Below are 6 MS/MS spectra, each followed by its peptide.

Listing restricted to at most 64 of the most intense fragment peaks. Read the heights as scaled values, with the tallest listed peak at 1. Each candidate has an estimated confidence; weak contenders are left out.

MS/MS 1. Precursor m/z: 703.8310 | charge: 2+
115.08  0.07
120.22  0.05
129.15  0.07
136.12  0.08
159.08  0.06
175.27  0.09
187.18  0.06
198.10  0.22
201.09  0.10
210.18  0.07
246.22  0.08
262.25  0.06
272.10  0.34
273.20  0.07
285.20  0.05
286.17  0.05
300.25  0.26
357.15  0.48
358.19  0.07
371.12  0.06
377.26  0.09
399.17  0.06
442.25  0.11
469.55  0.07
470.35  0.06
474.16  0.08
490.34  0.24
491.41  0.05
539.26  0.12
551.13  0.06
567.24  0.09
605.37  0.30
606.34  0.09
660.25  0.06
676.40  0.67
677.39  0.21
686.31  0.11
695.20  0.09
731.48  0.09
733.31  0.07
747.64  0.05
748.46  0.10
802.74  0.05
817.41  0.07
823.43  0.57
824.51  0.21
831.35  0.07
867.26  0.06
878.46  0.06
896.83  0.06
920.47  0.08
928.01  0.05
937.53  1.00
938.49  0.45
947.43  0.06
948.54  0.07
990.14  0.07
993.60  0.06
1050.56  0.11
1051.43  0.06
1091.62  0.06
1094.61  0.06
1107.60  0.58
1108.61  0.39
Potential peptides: {"AC[+125.0477]GLNFADLMAR": "90%"}
What each peak is: 937.53: y8 | 676.40: y6 | 1107.60: y10 | 823.43: y7 | 357.15: b3 | 938.49: y8 iso1 | 1108.61: y10 iso1 | 272.10: a2 | 605.37: y5 | 300.25: b2 | 490.34: y4 | 824.51: y7 iso1 | 677.39: y6 iso1 | 442.25: a4 | 1050.56: y9 | 606.34: y5 iso1 | 695.20: parent-H2O++ | 175.27: y1 | 567.24: b5-NH3 | 731.48: b6 | 377.26: y3 | 920.47: y8-NH3 | 246.22: y2 | 358.19: b3 iso1 | 1051.43: y9 iso1 | 120.22: imm. F | 491.41: y4 iso1

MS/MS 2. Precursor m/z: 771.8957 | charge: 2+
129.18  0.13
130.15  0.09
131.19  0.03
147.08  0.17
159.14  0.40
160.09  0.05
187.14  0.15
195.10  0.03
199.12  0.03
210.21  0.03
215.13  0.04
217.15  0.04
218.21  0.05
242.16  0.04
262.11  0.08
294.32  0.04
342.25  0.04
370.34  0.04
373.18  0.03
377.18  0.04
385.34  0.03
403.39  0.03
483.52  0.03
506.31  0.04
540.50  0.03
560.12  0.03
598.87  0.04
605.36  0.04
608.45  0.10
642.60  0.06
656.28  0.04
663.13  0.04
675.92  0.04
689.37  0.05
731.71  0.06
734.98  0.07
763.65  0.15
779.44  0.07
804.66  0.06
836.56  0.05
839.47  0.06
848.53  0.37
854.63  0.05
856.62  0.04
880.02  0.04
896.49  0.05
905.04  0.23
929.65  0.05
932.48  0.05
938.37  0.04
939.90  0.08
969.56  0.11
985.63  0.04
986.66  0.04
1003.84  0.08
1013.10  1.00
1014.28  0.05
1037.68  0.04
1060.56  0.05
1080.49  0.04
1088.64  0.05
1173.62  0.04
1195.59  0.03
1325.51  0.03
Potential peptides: {"KLQIQC[+125.0477]VVEDDK": "90%"}
What each peak is: 147.08: y1 | 129.18: y1-H2O | 262.11: y2 | 839.47: b6 | 932.48: y7 | 1060.56: y8 | 377.18: y3 | 342.25: a3 | 1037.68: b8 | 242.16: b2 | 938.37: b7 | 370.34: b3 | 605.36: y5 | 1173.62: y9 | 506.31: y4 | 483.52: b4

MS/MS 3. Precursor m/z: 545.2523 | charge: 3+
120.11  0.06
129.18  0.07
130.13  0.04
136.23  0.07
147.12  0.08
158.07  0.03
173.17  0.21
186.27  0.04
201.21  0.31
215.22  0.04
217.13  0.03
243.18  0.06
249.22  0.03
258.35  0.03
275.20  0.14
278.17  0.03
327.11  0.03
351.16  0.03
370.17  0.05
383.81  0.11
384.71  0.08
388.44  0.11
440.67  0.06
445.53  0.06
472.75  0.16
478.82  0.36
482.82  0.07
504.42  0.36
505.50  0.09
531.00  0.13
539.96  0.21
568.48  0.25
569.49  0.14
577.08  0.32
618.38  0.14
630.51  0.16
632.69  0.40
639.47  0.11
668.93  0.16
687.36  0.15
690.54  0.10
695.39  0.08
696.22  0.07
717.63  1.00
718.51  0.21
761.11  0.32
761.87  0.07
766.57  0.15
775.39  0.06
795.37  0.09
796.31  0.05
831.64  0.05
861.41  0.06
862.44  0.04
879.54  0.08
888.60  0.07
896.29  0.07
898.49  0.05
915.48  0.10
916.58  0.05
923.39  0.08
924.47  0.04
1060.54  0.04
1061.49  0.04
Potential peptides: {"ISPFEHQTYC[+125.0477]QR": "90%"}
What each peak is: 717.63: y10++ | 478.82: y10+++ | 761.11: y11++ | 201.21: b2 | 173.17: a2 | 668.93: y9++ | 531.00: y7++ or y3 | 795.37: y5 | 923.39: y6 | 136.23: imm. Y | 120.11: imm. F | 796.31: y5 iso1 | 924.47: y6 iso1 | 1060.54: y7 | 158.07: y1-NH3

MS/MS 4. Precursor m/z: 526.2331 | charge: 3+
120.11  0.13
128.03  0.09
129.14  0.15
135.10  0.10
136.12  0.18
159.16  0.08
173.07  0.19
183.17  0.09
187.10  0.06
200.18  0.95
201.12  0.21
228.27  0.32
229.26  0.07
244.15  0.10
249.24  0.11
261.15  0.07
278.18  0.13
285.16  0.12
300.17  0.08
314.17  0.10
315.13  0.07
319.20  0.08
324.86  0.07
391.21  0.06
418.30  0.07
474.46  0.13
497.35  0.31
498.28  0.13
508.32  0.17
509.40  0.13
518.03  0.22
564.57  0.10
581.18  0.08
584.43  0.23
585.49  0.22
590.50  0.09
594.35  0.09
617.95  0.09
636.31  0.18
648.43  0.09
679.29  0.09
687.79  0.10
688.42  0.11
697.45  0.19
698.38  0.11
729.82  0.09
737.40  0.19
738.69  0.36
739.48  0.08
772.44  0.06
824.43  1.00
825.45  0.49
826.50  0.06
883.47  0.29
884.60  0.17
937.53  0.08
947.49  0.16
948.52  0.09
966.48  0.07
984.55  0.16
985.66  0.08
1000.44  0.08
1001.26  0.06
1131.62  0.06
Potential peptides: {"YNIWC[+125.0477]STEHGNK": "90%"}
What each peak is: 228.27: y4++ | 497.35: b7++ | 584.43: y5 | 136.12: imm. Y | 129.14: y1-H2O | 278.18: b2 | 244.15: y2-NH3 | 1000.44: y8 | 159.16: imm. W | 300.17: y3-H2O | 772.44: y7 | 1001.26: y8 iso1 | 391.21: b3

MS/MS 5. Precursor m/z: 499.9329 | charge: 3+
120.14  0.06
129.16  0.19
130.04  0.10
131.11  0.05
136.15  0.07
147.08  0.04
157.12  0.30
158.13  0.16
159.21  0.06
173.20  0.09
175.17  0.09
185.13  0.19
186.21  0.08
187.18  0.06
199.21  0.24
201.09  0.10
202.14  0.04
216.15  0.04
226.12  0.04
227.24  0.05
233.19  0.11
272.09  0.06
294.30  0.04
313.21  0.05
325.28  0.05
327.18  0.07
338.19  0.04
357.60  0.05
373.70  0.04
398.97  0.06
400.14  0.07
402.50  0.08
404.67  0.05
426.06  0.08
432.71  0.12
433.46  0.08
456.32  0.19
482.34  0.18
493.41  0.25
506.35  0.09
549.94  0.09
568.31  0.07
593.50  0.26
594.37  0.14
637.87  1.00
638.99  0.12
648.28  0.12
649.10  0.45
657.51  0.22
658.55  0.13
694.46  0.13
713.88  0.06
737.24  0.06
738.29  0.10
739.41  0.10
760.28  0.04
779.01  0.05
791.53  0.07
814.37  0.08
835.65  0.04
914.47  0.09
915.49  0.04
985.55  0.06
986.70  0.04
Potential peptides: {"ALQSLAC[+125.0477]GKPTQR": "90%"}
What each peak is: 157.12: a2 or y1-H2O | 593.50: y10++ | 493.41: y8++ | 657.51: y11++ | 185.13: b2 | 175.17: y1 | 549.94: y9++ | 914.47: y7 | 400.14: b4 | 985.55: y8 | 713.88: y12++ | 313.21: b3 | 915.49: y7 iso1 | 986.70: y8 iso1

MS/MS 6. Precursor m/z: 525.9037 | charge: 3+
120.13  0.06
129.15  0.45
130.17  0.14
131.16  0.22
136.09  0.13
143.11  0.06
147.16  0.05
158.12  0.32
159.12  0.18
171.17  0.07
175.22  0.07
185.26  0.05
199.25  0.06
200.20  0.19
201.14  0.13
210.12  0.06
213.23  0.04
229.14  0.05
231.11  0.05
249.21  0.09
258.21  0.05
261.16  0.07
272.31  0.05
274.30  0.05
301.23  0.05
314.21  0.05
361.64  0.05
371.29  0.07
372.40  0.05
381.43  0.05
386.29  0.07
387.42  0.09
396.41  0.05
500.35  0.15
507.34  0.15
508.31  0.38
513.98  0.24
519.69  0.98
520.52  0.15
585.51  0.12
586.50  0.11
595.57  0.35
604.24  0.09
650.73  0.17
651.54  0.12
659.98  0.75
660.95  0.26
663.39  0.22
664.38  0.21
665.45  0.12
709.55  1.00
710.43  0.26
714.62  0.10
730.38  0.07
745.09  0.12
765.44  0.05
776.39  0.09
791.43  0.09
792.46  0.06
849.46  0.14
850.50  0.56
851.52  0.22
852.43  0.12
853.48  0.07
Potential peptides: {"SAVENC[+125.0477]QDSWRR": "90%"}
What each peak is: 709.55: y10++ | 659.98: y9++ | 595.57: y8++ | 158.12: y1-NH3 | 131.16: a2 | 500.35: y3-NH3 | 745.09: y11++ | 604.24: y4 | 175.22: y1 | 314.21: y2-NH3 | 258.21: b3

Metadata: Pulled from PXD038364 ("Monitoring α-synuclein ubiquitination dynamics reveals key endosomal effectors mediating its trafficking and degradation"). Derived from Homo sapiens. enzyme=trypsin. The fragment scans are low resolution (about ±0.5 m/z).